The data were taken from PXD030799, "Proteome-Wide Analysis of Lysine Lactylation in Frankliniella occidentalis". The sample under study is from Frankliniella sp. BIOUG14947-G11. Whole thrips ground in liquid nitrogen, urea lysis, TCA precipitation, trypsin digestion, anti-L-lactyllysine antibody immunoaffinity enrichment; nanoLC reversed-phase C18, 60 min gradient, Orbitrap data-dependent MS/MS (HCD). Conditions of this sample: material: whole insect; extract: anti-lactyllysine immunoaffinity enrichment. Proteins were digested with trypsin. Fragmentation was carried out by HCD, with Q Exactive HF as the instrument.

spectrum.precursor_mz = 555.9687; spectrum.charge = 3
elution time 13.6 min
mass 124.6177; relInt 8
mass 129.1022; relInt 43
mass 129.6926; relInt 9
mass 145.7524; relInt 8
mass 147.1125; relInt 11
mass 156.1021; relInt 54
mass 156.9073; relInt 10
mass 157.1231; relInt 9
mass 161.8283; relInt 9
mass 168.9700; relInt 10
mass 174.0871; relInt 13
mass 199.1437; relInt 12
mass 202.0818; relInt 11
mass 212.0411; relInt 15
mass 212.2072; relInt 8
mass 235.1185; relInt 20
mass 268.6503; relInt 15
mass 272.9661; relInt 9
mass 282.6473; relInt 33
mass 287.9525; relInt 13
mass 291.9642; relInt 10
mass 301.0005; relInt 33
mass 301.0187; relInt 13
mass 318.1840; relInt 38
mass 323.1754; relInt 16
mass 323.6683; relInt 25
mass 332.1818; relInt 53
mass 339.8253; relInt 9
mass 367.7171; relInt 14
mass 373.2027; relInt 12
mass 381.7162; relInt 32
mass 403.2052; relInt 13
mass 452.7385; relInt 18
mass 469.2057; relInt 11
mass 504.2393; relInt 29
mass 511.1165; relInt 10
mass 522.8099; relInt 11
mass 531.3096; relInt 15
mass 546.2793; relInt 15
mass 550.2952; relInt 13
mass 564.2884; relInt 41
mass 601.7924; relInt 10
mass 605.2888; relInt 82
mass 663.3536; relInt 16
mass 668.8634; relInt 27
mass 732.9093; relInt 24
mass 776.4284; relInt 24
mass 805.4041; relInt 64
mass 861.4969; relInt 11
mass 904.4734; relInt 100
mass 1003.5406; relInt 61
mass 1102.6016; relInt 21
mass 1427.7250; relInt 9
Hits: {"NSKPHVVVK[+72.0211]TGQGDK": "probable"}
Chemical formula: C71H120N22O24; Theoretical neutral mass: 1664.8846 Da; Mass error: -0.2 ppm; Intensity explained: 71%; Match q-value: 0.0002; Residues whose order the peaks leave open: P4-H5, G11-D14
Annotation: y1 = 147.1125; y5 = 504.2393; y6 = 605.2888; y7 = 805.4041; y7^2+ = 403.2052; y8 = 904.4734; y8^2+ = 452.7385; y9 = 1003.5406; y10 = 1102.6016; y12^2+ = 668.8634; y13^2+ = 732.9093; y14^2+ = 776.4284; b2 = 202.0818; b5 = 564.2884; b5^2+ = 282.6473; b6 = 663.3536; b6^2+ = 332.1818; b7^2+ = 381.7162; b8 = 861.4969; b9^2+ = 531.3096; y1-18 = 129.1022; b5-18 = 546.2793; b6-18^2+ = 323.1754; b6-17^2+ = 323.6683; b7-17^2+ = 373.2027; a2 = 174.0871; precursor-17^3+ = 550.2952; int. VV = 199.1437; int. PH = 235.1185